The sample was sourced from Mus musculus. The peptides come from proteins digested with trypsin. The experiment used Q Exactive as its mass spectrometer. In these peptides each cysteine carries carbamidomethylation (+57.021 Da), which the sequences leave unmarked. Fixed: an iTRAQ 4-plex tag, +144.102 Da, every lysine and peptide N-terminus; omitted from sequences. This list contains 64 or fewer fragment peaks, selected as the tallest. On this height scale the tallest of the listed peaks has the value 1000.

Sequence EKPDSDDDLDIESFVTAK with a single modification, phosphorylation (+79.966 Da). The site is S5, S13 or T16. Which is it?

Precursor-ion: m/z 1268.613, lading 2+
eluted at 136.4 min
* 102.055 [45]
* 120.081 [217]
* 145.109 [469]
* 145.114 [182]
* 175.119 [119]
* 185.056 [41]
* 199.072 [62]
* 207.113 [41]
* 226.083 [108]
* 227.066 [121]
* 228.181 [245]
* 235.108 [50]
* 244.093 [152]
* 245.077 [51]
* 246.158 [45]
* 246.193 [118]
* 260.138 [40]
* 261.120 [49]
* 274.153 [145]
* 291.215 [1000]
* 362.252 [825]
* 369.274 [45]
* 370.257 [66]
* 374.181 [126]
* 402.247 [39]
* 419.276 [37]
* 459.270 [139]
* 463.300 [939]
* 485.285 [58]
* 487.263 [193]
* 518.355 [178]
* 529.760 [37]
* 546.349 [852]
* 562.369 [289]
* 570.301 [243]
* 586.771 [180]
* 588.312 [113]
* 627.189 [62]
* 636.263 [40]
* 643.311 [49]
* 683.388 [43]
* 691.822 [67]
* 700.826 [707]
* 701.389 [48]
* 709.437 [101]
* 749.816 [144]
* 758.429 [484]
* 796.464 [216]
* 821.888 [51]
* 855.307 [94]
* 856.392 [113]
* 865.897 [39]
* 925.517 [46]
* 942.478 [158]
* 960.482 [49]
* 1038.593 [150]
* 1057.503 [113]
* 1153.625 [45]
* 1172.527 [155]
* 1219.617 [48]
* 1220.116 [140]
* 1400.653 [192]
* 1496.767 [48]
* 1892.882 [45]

The signal assigned to b10^2+ at 749.816, y6 at 796.464 and y8 at 1038.593 is compatible with S5 and not with S13. With the modification on S5 there is a fit to y3 at 463.300, y4 at 562.369 and y6 at 796.464; with it on T16 there is not. The residue carrying it is S5: EKPDS(ph)DDDLDIESFVTAK.

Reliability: 0.99
Peaks accounted for: y1 at 291.215, y3 at 463.300, b2 at 546.349, y2 at 362.252, b10-H3PO4^2+ at 700.826, b4 at 758.429, cleaved tag at 145.109, y4 at 562.369, imm(F) at 120.081, y6 at 796.464, b10-H3PO4 at 1400.653, a2 at 518.355, b6-H3PO4 at 942.478, b8-H3PO4 at 1172.527, y8 at 1038.593, b1 at 274.153, b10^2+ at 749.816, b7-H3PO4 at 1057.503, y5 at 709.437, KP internal at 370.257, KPD internal at 485.285, b12-H3PO4^2+ at 821.888, SF internal at 235.108, b9-H3PO4^2+ at 643.311, p-H3PO4^2+ at 1219.617, y12 at 1496.767, y7 at 925.517, y16-H3PO4 at 1892.882, imm(E) at 102.055, a1 at 246.158, y9 at 1153.625, SF-CO internal at 207.113